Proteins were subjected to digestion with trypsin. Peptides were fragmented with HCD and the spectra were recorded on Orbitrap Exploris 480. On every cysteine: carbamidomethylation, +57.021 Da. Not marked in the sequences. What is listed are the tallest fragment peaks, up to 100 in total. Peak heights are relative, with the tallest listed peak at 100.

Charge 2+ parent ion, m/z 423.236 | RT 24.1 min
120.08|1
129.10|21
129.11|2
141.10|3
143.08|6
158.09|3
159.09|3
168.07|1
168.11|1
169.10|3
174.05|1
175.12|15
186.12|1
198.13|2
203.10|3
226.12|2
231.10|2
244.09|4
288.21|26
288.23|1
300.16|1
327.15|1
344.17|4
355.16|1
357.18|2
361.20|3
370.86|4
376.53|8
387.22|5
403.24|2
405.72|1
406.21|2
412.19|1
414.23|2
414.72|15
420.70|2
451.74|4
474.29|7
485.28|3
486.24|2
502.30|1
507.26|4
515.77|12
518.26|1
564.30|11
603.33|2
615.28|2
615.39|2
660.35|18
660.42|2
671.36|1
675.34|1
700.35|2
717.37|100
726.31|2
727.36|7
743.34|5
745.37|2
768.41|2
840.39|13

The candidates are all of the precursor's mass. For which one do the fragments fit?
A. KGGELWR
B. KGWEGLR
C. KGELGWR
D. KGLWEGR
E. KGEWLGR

A
Count of matched b and y ions: 9 for A, 6 for B, 7 for C, 5 for D and 5 for E.

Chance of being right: 99%
Fragment annotation: y1-NH3 158.09, Imm-W 159.09, b2-H2O 168.11, b2-NH3 169.10, y1 175.12, b2 186.12, b3-NH3 226.12, internal GGE 244.09, internal GEL 300.16, y2-NH3 344.17, b4-NH3 355.16, internal GGEL 357.18, y2 361.20, p-H2O^2 414.23, p-NH3^2 414.72, y3 474.29, b5 485.28, internal GELW 486.24, y4 603.33, y5 660.35, b6 671.36, y6-NH3 700.35, y6 717.37